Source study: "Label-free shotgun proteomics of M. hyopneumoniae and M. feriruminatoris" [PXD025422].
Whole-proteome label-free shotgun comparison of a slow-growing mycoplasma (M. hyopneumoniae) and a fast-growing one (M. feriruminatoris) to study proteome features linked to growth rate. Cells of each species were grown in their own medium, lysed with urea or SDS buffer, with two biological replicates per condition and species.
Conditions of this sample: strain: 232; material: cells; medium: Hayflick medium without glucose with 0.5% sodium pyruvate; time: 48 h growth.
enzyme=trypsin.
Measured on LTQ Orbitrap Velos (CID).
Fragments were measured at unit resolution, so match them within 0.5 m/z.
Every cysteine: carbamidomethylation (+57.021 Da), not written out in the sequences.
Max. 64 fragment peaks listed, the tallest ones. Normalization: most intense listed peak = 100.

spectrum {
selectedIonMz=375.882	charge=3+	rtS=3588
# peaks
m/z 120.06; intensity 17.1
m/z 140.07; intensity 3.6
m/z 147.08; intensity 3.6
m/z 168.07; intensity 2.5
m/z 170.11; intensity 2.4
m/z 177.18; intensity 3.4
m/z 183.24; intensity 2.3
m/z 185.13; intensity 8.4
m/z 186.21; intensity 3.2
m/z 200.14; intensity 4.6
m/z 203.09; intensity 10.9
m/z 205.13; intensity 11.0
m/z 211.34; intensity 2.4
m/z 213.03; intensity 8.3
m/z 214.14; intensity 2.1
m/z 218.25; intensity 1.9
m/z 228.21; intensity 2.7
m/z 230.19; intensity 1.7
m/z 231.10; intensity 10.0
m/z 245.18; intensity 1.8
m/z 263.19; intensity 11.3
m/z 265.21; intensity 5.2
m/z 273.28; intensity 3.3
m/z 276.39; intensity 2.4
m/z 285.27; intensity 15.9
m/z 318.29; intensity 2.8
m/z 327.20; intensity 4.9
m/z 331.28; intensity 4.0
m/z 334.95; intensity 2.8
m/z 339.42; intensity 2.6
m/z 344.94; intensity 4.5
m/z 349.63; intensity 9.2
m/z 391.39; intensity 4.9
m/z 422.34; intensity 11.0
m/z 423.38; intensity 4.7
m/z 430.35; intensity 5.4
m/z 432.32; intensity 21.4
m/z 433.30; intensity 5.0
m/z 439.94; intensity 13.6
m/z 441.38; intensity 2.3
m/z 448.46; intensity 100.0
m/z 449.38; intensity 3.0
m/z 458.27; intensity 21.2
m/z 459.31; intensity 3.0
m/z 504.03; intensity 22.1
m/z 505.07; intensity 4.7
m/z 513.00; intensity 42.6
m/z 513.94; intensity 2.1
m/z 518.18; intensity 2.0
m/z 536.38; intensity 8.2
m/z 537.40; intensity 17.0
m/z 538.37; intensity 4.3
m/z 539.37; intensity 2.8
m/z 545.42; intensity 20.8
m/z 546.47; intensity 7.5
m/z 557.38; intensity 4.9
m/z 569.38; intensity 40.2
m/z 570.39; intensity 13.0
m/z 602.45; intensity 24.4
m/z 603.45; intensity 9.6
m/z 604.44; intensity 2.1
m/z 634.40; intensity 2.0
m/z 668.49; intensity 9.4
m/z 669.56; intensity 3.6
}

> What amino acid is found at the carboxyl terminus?
That is lysine (K).

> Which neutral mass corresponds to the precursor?
That works out to 1124.624 Da: (m/z − 1.00728) × 3.

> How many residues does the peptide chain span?
Peptide length = 9 residues.

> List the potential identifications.
TENLVFFKK 99%

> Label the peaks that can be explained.
- 120.06: immonium F
- 147.08: y1
- 203.09: a2
- 213.03: b2-H2O
- 231.10: b2
- 285.27: y4²⁺
- 327.20: b3-H2O
- 334.95: y5²⁺
- 391.39: y6²⁺
- 422.34: y3
- 448.46: y7²⁺
- 458.27: b4
- 459.31: b4 isotope
- 504.03: y8-H2O²⁺
- 513.00: y8²⁺
- 557.38: b5
- 569.38: y4
- 570.39: y4 isotope
- 668.49: y5
- 669.56: y5 isotope

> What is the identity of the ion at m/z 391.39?
m/z 391.39 corresponds to y6²⁺, i.e. the last 6 residues (LVFFKK), charge 2+.

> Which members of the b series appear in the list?
b2, b4 and b5.